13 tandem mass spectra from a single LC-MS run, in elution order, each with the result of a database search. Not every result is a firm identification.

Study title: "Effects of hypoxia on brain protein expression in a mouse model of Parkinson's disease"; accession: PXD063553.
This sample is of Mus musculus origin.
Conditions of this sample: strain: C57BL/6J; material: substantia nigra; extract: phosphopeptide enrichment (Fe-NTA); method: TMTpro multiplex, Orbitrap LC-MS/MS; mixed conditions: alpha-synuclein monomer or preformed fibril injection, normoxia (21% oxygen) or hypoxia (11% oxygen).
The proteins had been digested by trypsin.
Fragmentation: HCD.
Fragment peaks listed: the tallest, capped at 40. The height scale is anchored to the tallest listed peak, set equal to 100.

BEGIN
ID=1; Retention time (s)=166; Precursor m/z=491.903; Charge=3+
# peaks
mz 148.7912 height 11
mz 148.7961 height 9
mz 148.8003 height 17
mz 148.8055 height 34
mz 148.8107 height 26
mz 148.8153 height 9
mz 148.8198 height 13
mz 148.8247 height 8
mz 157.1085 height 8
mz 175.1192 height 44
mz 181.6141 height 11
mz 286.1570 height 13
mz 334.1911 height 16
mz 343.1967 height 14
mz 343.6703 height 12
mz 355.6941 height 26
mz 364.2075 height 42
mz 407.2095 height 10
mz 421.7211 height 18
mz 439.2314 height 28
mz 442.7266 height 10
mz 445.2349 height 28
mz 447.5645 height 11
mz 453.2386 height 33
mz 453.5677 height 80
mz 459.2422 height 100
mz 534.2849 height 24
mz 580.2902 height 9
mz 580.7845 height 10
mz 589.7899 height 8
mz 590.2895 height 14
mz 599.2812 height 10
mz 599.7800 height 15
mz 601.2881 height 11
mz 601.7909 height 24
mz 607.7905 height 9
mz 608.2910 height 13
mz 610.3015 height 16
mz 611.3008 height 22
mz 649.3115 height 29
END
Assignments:
y1-H2O 157.1085
y1 175.1192
y7-H3PO4++ 364.2075
y8-H3PO4++ 421.7211
prec-H3PO4+++ 459.2422
b3 534.2849
b4 649.3115
Plausible peptides:
* [TMTpro]-GGDDGGRGS[Phospho]RR 55%

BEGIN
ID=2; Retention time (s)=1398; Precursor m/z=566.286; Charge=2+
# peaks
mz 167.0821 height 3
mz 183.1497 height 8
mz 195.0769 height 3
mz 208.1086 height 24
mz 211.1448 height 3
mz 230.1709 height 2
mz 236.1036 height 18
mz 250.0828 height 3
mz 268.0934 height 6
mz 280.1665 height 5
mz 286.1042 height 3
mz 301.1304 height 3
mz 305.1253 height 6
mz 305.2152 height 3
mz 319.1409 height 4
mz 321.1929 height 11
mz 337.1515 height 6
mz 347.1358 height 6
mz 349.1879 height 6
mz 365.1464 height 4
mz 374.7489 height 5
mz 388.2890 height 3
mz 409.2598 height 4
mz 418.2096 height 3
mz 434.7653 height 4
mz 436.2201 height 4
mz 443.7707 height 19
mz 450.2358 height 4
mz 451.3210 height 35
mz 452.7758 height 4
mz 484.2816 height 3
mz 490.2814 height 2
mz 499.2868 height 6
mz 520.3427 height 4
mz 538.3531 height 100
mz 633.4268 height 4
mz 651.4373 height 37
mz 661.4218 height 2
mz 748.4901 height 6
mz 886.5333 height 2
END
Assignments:
internal PL-CO 183.1497
internal PL 211.1448
b3-H3PO4 286.1042
cleaved tag 305.2152
y4++ 374.7489
y5-H3PO4++ 409.2598
y1 451.3210
y6-H3PO4++ 452.7758
y2-H2O 520.3427
y2 538.3531
y3-H2O 633.4268
y3 651.4373
y4 748.4901
Plausible peptides:
* [Acetyl]-SSS[Phospho]PLSK[TMTpro] 85%
Modifications: acetylation on the N-terminus, phosphorylation on S3 and a TMTpro tag on K7 | Formula: C39[13C]7H80N9[15N]2O19P | Explained intensity: 57% | Bond coverage: 4 of 6 | Organism: Mus musculus

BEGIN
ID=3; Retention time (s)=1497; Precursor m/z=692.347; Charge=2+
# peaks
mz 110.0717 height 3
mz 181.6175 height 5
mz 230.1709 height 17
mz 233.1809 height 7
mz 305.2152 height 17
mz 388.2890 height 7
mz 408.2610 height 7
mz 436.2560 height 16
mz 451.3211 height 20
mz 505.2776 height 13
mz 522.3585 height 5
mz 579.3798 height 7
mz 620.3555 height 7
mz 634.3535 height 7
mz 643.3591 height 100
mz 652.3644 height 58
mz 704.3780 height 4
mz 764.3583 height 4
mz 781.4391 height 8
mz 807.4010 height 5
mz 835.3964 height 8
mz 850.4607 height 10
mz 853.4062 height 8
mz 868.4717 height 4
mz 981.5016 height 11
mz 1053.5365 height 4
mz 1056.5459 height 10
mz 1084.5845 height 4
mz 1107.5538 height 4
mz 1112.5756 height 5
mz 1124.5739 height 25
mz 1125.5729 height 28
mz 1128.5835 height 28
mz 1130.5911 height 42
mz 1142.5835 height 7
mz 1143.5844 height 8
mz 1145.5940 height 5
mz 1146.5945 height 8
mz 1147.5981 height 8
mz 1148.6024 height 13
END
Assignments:
cleaved tag 305.2152
a1 408.2610
b1 436.2560
y1 451.3211
b2-H3PO4 505.2776
prec-H3PO4++ 643.3591
y5 781.4391
b6-H3PO4 835.3964
y6-H3PO4 850.4607
Plausible peptides:
* [TMTpro]-MS[Phospho]EGGSK[TMTpro] 60%

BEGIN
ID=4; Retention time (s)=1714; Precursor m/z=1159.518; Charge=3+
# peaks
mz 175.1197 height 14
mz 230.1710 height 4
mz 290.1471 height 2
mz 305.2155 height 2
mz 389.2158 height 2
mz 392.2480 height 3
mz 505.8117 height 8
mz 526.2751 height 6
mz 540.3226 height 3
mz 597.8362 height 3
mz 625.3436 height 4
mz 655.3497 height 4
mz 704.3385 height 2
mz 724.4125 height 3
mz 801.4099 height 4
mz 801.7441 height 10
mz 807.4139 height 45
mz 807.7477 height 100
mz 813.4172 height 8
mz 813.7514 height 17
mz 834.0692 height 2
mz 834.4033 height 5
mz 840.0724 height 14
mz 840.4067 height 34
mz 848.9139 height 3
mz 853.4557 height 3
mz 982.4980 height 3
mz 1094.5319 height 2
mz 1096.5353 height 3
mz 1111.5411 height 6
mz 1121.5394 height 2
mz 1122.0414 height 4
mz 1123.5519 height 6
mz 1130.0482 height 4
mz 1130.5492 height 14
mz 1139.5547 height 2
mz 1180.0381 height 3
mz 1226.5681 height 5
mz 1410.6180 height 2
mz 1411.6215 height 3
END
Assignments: nothing assigned
Plausible peptides: no reliable match

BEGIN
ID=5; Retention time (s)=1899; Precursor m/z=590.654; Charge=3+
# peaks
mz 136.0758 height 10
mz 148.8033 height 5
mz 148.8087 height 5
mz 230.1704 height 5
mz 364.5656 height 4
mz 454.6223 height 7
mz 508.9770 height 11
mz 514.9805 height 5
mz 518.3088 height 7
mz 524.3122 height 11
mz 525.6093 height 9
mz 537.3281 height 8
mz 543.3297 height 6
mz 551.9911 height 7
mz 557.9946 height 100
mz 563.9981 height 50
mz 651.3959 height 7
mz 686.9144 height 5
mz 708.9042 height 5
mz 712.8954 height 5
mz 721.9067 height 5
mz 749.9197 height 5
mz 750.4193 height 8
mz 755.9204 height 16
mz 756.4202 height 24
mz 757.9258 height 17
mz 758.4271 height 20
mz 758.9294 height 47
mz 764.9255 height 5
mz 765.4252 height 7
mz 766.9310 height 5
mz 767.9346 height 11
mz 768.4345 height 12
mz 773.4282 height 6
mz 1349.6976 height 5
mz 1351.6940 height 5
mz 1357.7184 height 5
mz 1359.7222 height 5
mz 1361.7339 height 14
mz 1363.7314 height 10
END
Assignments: nothing assigned
Plausible peptides: unidentified

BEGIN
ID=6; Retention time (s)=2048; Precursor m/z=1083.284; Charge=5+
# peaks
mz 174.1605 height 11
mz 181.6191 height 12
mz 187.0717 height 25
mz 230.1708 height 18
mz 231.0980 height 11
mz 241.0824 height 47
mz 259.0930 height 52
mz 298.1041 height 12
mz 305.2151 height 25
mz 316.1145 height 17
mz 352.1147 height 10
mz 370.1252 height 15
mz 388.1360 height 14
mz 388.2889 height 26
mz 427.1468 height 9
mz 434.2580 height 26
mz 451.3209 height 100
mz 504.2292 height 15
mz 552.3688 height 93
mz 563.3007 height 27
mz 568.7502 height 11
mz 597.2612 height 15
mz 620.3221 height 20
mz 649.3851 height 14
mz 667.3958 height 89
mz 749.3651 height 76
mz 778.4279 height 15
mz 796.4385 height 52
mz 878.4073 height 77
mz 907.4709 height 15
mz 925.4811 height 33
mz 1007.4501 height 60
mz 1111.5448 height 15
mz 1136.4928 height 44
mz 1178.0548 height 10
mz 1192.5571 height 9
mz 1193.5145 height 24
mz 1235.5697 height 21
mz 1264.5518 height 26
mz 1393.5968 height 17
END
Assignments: nothing assigned
Plausible peptides: not identified

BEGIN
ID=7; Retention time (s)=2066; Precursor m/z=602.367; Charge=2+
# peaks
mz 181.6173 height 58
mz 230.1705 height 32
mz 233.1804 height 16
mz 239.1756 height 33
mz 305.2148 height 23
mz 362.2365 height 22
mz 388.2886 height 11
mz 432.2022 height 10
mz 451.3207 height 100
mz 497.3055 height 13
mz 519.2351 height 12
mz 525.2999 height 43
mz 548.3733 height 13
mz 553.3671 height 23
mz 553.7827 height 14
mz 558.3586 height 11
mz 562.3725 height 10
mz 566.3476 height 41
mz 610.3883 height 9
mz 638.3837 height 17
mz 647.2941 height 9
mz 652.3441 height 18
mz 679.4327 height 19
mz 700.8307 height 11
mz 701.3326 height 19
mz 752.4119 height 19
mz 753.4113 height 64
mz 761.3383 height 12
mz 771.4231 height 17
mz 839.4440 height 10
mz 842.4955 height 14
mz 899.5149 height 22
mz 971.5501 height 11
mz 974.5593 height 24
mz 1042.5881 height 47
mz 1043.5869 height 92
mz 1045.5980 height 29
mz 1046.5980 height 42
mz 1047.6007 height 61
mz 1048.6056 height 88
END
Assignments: nothing assigned
Plausible peptides: unknown

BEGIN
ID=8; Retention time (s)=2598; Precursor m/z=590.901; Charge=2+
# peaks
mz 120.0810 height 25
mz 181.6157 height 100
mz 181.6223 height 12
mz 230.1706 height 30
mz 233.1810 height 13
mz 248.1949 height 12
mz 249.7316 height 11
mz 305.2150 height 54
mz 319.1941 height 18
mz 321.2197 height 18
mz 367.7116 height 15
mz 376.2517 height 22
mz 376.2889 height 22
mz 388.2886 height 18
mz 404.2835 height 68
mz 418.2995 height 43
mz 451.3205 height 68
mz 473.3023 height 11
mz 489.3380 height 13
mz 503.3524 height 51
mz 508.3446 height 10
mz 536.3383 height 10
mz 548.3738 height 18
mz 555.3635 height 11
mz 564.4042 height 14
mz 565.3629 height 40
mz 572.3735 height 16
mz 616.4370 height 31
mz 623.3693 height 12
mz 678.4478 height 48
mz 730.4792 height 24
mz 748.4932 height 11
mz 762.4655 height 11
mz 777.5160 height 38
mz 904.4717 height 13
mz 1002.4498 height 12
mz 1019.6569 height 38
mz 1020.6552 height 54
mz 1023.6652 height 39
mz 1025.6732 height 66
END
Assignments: nothing assigned
Plausible peptides: none found

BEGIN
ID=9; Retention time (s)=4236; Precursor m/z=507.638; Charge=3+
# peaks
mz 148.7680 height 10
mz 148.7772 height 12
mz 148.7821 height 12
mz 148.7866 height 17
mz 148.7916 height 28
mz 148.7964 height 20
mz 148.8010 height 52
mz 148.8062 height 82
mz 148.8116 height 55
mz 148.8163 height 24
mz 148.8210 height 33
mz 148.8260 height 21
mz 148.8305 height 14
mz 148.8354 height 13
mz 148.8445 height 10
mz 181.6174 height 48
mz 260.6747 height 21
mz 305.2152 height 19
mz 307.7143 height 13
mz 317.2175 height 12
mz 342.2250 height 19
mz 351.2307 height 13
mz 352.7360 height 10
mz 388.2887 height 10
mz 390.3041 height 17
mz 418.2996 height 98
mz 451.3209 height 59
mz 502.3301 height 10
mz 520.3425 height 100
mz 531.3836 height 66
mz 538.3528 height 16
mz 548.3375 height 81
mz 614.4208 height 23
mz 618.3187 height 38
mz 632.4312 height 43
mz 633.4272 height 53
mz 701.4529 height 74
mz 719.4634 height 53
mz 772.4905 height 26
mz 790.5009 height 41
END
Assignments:
y2-H3PO4++ 260.6747
cleaved tag 305.2152
y3-H3PO4++ 317.2175
y4-H3PO4++ 352.7360
a1 390.3041
b1 418.2996
y1 451.3209
y2-H3PO4 520.3425
b2 531.3836
b3-H2O 614.4208
y2 618.3187
b3 632.4312
y3-H3PO4 633.4272
b4-H2O 701.4529
b4 719.4634
b5-H2O 772.4905
b5 790.5009
Plausible peptides:
* [TMTpro]-LLTSALS[Phospho]K[TMTpro] 90%
Modifications: a TMTpro tag on the N-terminus, phosphorylation on S7 and a TMTpro tag on K8 | Formula: C53[13C]14H120N11[15N]4O21P | Explained intensity: 55% | Bond coverage: 7 of 7

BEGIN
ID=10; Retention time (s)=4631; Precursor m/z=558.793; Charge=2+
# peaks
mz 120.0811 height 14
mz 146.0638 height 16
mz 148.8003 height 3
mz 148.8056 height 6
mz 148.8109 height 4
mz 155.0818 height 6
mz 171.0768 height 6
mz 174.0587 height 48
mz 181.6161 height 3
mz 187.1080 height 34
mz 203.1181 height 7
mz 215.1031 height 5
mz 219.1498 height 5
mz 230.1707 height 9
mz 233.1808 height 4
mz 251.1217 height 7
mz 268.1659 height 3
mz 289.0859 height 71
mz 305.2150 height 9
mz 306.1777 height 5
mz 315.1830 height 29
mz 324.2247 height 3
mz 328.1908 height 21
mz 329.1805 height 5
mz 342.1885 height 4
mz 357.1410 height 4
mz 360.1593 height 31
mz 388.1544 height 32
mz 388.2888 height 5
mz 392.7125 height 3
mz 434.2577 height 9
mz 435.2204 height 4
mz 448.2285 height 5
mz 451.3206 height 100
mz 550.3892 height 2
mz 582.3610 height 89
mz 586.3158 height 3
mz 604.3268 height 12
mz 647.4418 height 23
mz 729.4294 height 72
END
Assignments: nothing assigned
Plausible peptides: unknown

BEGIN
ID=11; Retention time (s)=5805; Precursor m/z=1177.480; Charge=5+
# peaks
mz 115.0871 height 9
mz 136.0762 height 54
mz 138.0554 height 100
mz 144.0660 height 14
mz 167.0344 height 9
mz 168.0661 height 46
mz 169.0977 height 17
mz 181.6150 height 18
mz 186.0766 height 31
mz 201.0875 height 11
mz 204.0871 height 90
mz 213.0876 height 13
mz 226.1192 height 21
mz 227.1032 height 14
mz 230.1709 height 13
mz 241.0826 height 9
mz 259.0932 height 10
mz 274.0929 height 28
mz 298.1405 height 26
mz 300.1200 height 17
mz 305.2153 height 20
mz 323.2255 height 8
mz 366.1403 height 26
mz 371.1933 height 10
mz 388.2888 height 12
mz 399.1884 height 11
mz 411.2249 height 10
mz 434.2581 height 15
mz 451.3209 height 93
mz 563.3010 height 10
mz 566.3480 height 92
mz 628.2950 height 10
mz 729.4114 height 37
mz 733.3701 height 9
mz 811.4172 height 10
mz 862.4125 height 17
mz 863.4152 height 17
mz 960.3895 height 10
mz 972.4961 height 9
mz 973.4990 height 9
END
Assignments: nothing assigned
Plausible peptides: unknown

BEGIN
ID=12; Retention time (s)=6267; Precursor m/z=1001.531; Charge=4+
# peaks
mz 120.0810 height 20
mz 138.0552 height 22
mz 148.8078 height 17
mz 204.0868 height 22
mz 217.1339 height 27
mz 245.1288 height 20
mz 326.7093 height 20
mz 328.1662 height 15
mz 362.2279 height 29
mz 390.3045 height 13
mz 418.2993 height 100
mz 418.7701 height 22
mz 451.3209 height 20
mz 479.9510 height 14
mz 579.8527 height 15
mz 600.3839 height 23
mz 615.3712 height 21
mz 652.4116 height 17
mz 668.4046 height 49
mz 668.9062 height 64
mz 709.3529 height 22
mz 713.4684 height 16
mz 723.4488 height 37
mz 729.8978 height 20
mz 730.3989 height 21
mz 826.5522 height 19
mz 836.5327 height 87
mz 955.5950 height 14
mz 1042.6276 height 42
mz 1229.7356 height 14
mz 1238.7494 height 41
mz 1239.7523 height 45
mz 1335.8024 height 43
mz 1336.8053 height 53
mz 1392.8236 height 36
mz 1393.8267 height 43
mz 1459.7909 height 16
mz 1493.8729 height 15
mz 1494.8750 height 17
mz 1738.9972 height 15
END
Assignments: nothing assigned
Plausible peptides: not identified

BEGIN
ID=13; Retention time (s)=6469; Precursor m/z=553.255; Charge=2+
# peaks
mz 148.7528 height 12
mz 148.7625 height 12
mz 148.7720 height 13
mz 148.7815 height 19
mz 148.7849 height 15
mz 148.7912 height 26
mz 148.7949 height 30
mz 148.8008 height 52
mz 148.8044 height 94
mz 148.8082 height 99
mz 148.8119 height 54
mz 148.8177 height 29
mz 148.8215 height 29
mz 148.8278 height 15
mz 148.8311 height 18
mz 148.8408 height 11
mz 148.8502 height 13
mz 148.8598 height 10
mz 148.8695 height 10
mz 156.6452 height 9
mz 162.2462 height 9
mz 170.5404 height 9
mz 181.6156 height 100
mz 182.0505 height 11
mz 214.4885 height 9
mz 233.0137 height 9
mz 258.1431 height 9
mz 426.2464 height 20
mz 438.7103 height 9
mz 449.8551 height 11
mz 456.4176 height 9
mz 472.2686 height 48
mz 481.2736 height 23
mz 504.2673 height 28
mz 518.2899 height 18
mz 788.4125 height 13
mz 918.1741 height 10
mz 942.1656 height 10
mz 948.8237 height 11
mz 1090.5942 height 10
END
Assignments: nothing assigned
Plausible peptides: unassigned